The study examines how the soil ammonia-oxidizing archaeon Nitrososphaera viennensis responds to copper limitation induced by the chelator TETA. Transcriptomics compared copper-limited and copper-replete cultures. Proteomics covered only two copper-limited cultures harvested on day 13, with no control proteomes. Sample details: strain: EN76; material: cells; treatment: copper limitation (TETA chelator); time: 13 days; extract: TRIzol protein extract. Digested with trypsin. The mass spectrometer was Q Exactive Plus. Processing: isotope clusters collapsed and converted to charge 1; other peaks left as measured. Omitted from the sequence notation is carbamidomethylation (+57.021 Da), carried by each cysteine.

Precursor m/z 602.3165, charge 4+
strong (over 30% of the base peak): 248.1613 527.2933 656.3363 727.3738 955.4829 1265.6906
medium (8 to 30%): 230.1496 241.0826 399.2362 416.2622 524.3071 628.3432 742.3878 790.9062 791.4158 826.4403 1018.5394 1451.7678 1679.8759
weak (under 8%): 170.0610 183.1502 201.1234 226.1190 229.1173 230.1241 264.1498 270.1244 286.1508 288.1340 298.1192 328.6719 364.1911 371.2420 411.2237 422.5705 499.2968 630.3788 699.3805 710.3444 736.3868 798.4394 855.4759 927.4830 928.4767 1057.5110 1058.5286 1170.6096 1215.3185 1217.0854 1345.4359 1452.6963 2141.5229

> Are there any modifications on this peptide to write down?
No reportable modification.

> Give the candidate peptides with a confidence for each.
#1 RELQEAVEWPLRYPDLYTK, near certain

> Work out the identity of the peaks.
m/z 201.1234: int. VE-CO
m/z 229.1173: int. VE
m/z 230.1496: y2-H2O
m/z 248.1613: y2
m/z 264.1498: b4^2+
m/z 286.1508: b2
m/z 328.6719: b5^2+
m/z 364.1911: b6^2+
m/z 371.2420: a3
m/z 399.2362: b3
m/z 411.2237: y3
m/z 422.5705: y10^3+
m/z 499.2968: a4
m/z 524.3071: y4
m/z 527.2933: b4
m/z 628.3432: a5
m/z 656.3363: b5
m/z 699.3805: a6
m/z 710.3444: b6-NH3
m/z 727.3738: b6
m/z 736.3868: y6
m/z 742.3878: int. PLRYPD
m/z 790.9062: y12^2+
m/z 826.4403: b7
m/z 927.4830: a8
m/z 955.4829: b8
m/z 1265.6906: y10
m/z 1451.7678: y11
m/z 1679.8759: y13

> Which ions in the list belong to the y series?
y2, y3, y4, y6, y10, y11, y12 and y13.

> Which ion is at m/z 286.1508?
Ion b2 is the peak at m/z 286.1508: the first 2 residues (RE), charge 1+.

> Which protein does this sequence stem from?
AAA family ATPase, CDC48 subfamily protein (cdc48-6, A0A060HU21), residues 460 to 478.

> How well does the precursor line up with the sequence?
Against the calculated m/z of 602.3168, the error is -0.4 ppm.